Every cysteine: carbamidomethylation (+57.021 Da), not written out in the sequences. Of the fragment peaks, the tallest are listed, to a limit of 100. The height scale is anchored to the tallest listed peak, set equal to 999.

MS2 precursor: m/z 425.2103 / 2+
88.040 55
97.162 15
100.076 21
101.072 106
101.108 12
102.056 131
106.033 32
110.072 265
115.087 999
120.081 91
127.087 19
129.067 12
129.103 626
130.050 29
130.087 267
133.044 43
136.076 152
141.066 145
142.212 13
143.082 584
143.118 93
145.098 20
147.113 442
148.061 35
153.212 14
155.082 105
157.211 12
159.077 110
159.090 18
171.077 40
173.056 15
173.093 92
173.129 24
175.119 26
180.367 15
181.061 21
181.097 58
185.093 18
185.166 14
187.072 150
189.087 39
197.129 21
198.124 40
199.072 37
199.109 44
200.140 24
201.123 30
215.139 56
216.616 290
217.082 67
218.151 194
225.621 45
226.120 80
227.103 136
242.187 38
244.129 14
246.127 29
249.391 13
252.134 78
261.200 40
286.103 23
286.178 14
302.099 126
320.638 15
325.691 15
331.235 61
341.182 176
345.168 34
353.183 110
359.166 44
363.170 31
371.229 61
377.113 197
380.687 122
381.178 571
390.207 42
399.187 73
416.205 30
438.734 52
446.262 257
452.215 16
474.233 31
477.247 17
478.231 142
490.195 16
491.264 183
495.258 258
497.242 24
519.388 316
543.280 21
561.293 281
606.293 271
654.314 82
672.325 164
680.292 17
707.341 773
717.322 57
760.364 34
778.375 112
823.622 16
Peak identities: 101.108 [K immonium], 102.056 [E immonium], 115.087 [a(2)], 129.103 [y(1)-H2O], 130.087 [y(1)-NH3], 133.044 [C(cam) immonium], 143.082 [b(2)], 147.113 [y(1)], 226.120 [b(3)-H2O], 244.129 [b(3)], 345.168 [y(6)-H2O++], 380.687 [y(7)-H2O++], 381.178 [y(7)-NH3++], 416.205 [prec-H2O++], 477.247 [y(4)], 543.280 [b(6)], 606.293 [y(5)], 707.341 [y(6)], 760.364 [y(7)-H2O], 778.375 [y(7)]
Best match: AATEAVCK
Confidence: high, 90%
Modifications: only the fixed ones | Chemical formula: C34H60N10O13S | Precursor error: -0.2 ppm | Bonds covered: 6 of 7 | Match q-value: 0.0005 | Species: Mus musculus | Observed mass: 848.406 Da | Order taken from the database: A5-V6

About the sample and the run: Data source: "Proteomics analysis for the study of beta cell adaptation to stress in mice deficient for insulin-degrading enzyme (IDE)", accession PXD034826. Organism(s): Mus musculus. Sample details: strain: NOD; material: pancreatic islets. enzyme=trypsin. Mass spectrometer: timsTOF. Peaks come from MaxQuant's processed lists, in which most multiply charged fragments are given as 1+.